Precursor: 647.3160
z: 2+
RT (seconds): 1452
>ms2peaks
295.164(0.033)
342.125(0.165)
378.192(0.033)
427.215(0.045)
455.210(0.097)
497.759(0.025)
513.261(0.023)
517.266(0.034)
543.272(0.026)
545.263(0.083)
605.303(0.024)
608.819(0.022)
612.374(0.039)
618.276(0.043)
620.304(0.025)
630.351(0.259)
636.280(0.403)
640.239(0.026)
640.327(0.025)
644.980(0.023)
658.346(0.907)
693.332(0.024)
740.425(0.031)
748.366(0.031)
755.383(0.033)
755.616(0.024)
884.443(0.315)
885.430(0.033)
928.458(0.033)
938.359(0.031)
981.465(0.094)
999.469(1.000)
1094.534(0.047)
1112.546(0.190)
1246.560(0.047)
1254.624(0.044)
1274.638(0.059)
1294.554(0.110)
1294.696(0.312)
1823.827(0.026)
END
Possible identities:
1) ATRESIPEDLY (99%)
Modified residues: none
Formula: C56H88N14O21
Organism: Homo sapiens
Observed mass: 1292.617 Da
Order not shown by the fragments: A1-S5
Identified fragments: 295.164 = y2; 342.125 = int. PED; 427.215 = int. ESIP; 455.210 = int. IPED; 517.266 = a5; 545.263 = b5; 618.276 = y5-H2O; 630.351 = a6; 636.280 = y5; 640.327 = b6-H2O; 658.346 = b6; 755.383 = b7; 884.443 = b8; 981.465 = b9-H2O; 999.469 = b9; 1094.534 = b10-H2O; 1112.546 = b10

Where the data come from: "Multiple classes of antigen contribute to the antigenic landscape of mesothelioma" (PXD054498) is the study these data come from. The sample was prepared from Homo sapiens. Peptides analyzed as is, no protease digest. The instrument in this experiment was Bruker Daltonics timsTOF series.